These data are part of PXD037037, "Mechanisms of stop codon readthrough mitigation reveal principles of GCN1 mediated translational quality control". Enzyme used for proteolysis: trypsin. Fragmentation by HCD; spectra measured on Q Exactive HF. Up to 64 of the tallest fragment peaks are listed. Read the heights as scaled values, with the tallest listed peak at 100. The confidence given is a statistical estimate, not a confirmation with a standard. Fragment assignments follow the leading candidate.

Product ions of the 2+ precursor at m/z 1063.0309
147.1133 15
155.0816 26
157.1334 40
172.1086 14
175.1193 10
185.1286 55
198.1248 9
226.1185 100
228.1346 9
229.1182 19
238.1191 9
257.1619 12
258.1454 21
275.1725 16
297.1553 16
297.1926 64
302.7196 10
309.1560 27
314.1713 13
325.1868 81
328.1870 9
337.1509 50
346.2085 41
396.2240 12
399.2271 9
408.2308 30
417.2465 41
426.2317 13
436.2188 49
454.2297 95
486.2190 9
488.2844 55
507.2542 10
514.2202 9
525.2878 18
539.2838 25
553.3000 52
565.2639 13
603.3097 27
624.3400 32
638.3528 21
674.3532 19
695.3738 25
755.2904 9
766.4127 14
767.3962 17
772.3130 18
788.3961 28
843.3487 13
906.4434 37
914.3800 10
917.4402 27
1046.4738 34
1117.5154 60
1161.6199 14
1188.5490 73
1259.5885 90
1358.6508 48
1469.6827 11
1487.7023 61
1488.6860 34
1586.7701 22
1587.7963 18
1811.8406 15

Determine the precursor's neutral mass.
Applying (m/z − 1.00728) × 2 yields 2124.047 Da.

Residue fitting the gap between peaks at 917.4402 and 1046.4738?
The two peaks differ by 129.0336; this matches glutamate (E), residue mass 129.0426.

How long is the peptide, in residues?
22 residues long.

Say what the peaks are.
y1+ at 147.1133; internal-PG at 155.0816; a2+ at 157.1334; b2+ at 185.1286; internal-PGA at 226.1185; internal-GAV at 228.1346; internal-VE at 229.1182; y2-H2O+ at 257.1619; y2-NH3+ at 258.1454; y2+ at 275.1725; b3+ at 314.1713; internal-PGAV at 325.1868; internal-VEV at 328.1870; y3+ at 346.2085; internal-AVEV at 399.2271; y4+ at 417.2465; internal-PGAVE at 454.2297; y5+ at 488.2844; b6+ at 539.2838; internal-PGAVEV at 553.3000; y6+ at 603.3097; b7+ at 638.3528; y7+ at 674.3532; b8+ at 767.3962; y8+ at 788.3961; y19++ at 906.4434; y9+ at 917.4402; y10+ at 1046.4738; y11+ at 1117.5154; y12+ at 1188.5490; y13+ at 1259.5885; y14+ at 1358.6508; y15-H2O+ at 1469.6827; y15+ at 1487.7023; y16+ at 1586.7701

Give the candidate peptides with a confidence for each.
ALEPGAVEVAAAEENADAAAQK [0.99]

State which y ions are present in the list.
y1, y2, y3, y4, y5, y6, y7, y8, y9, y10, y11, y12, y13, y14, y15, y16 and y19.